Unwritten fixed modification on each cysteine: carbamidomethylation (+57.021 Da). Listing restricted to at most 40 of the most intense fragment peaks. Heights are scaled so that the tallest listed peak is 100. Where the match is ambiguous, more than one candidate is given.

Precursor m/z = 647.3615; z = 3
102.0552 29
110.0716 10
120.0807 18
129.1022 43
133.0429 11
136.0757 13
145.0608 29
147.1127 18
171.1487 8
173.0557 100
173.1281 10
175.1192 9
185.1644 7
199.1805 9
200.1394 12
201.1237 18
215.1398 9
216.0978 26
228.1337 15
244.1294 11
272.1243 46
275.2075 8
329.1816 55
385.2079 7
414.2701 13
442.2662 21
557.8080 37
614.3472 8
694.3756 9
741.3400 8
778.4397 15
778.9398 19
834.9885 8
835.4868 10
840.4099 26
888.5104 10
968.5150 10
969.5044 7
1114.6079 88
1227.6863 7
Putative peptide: [Carbamyl]-EVLTNLIPEKQEEVKK
Confidence: 90%
Chemical formula: C85H146N22O29
Calculated monoisotopic mass: 1939.0626 Da
Intensity explained: 76%
Cleavages seen: 8 of 15
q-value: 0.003
Neutral mass: 1939.063 Da
Residues the ladder does not order: T4-L6, P8-E9, K10-V14
What each peak is: 102.0552 -> immonium E | 129.1022 -> y1-18 | 145.0608 -> a1 | 147.1127 -> y1 | 173.0557 -> b1 | 200.1394 -> internal NL-28 | 215.1398 -> internal LT | 216.0978 -> internal TN | 228.1337 -> internal NL | 244.1294 -> a2 | 272.1243 -> b2 | 275.2075 -> y2 | 329.1816 -> internal LTN | 385.2079 -> b3 | 442.2662 -> internal LTNL | 557.8080 -> y9(2+) | 614.3472 -> y10(2+) | 741.3400 -> internal PEKQEE | 778.4397 -> y13(2+) | 778.9398 -> y13(2+) M+1 | 888.5104 -> y7 | 1114.6079 -> y9 | 1227.6863 -> y10

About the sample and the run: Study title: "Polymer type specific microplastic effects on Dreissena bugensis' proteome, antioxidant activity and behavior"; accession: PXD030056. Derived from Dreissena rostriformis bugensis. The sample: material: digestive gland. The enzyme used for digestion was trypsin. Which instrument? Q Exactive HF-X.